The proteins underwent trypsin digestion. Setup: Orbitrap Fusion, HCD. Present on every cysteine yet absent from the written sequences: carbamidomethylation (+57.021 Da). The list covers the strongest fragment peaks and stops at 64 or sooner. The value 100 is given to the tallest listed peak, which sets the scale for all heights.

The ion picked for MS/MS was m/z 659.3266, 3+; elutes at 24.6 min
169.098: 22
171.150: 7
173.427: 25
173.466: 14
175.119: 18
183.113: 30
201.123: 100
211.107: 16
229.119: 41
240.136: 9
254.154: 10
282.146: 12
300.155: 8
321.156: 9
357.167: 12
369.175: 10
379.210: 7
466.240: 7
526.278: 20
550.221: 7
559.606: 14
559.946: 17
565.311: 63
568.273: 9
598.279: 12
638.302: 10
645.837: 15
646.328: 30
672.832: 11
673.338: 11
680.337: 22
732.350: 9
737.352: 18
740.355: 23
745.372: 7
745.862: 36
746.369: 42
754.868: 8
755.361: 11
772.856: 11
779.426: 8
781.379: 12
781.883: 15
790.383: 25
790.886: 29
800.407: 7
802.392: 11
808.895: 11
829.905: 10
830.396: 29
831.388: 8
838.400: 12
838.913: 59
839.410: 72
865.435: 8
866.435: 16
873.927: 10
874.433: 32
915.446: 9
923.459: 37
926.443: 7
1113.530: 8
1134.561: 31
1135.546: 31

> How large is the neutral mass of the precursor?
Taking the proton mass 1.00728 off the m/z and then multiplying by 3 gives 1974.958 Da.

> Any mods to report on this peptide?
The answer is yes: dioxidation on W6.

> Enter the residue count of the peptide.
The peptide is 17 residues long.

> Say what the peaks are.
175.119 -> y1 +R; 466.240 -> y3 +QY; 565.311 -> y4 +V; 680.337 -> y5 +D; 866.435 -> y7 +SV; 923.459 -> y8 +G; 1134.561 -> y10 +PN; 645.837 -> y11++ +R; 754.868 -> y12++ +W(diox); 790.383 -> y13++ +A; 838.913 -> y14++ +P; 874.433 -> y15++ +A; 229.119 -> b2 +EV; 300.155 -> b3 +A; 321.156 -> y2-NH3; 745.862 -> y12-H2O++; 781.379 -> y13-H2O++; 781.883 -> y13-NH3++; 829.905 -> y14-H2O++; 830.396 -> y14-NH3++; 865.435 -> y15-H2O++; 915.446 -> y16-NH3++; 211.107 -> b2-H2O; 282.146 -> b3-H2O; 201.123 -> a2; 169.098 -> int(AP); 240.136 -> int(APA); 746.369 -> y12-H2O++ iso1; 790.886 -> y13++ iso1; 839.410 -> y14++ iso1

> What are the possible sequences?
EVAPAW(diox)RPNGSVDVQYR, probability 90%

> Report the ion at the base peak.
m/z 201.123: a2, the first 2 residues (EV), charge 1+, minus CO.

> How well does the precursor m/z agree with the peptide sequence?
Taking 659.3255 as the calculated m/z, the error equals +1.6 ppm.

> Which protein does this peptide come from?
Major outer membrane protein (HMPREF0397_1003, D5RCR8), residues 49 to 65.